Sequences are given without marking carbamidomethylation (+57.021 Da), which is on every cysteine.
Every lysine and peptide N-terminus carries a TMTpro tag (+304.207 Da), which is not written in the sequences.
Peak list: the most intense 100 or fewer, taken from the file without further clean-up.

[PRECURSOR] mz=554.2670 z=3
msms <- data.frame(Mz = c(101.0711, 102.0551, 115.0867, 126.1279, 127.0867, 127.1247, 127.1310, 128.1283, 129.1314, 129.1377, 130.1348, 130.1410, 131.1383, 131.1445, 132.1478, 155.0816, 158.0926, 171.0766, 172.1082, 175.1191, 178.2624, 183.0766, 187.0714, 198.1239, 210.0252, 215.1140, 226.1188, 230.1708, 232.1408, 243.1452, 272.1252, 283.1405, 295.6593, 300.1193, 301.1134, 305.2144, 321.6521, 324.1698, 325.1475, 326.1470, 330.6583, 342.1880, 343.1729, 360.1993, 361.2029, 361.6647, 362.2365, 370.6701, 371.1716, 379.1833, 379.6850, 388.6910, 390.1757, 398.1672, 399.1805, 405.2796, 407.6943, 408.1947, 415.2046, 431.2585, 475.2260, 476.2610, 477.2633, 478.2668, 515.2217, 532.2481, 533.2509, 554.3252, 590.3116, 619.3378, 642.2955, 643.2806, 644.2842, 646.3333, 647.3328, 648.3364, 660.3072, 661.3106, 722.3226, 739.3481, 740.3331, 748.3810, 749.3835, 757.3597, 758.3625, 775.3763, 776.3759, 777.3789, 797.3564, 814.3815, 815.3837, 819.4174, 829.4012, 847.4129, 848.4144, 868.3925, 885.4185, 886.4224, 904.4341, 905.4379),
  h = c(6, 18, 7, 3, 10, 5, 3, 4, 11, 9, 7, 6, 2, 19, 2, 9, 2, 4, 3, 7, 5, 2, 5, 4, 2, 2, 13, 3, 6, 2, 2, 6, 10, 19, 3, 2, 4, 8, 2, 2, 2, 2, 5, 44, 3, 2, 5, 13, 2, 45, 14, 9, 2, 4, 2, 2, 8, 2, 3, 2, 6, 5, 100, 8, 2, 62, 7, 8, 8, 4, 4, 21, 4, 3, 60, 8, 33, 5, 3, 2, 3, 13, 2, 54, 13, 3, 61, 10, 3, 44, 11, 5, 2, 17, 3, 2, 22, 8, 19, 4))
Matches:
1. GDP[+15.9949]GEAGPQGDQGR, 90%
Modified residues: oxidation on P3
Chemical formula: C60[13C]7H106N20[15N]2O27
Calculated mass: 1659.7773 Da
Mass error: +1.1 ppm
Matched intensity: 92%
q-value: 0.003
From protein: Collagen alpha-1(VI) chain (Col6a1, Q04857)
Measured neutral mass: 1659.779 Da
Labelled peaks: y1 (175.12), y2 (232.14), y3 (360.20), y4 (475.23), y5 (532.25), y6 (660.31), y6 2+ (330.66), y7 (757.36), y7 2+ (379.18), y8 (814.38), y8 2+ (407.69), y9 (885.42), b1 (362.24), b2 (477.26), b3 (590.31), b4 (647.33), b5 (776.38), b6 (847.41), b7 (904.43), y1-NH3 (158.09), y2-NH3 (215.11), y3-H2O (342.19), y3-NH3 (343.17), y5-NH3 (515.22), y6-H2O (642.30), y6-NH3 (643.28), y6-H2O 2+ (321.65), y7-H2O (739.35), y7-NH3 (740.33), y7-NH3 2+ (370.67), y8-NH3 (797.36), y8-NH3 2+ (399.18), y9-NH3 (868.39), b6-H2O (829.40), a4 (619.34), a5 (748.38), a6 (819.42), int GP-CO (127.09), int GP (155.08), int P[+15.9949]G (171.08), int GE (187.07), int PQ-CO (198.12), int PQ (226.12), int GPQ (283.14), int P[+15.9949]GE (300.12), int QGD (301.11), int PQGD (398.17), Imm-Q (101.07), Imm-E (102.06), tag ion (305.21), reporter ion (126.13), reporter ion (127.12), reporter ion (127.13), reporter ion (128.13), reporter ion (129.13), reporter ion (129.14), reporter ion (130.13), reporter ion (130.14), reporter ion (131.14), reporter ion (131.14), reporter ion (132.15), y3 isotope (361.20), y7-NH3 2+ isotope (371.17), y7 2+ isotope (379.69), y8 2+ isotope (408.19), b2 isotope (478.27), y5 isotope (533.25), y6-NH3 isotope (644.28), b4 isotope (648.34), y6 isotope (661.31), a5 isotope (749.38), y7 isotope (758.36), b5 isotope (777.38), y8 isotope (815.38), b6 isotope (848.41), y9 isotope (886.42), b7 isotope (905.44)

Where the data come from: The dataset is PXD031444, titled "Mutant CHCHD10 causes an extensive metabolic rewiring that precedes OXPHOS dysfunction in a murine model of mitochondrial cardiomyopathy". Biological source: Mus musculus. Conditions of this sample: material: heart. The protease used was trypsin. Data were collected with HCD fragmentation on Orbitrap Fusion Lumos.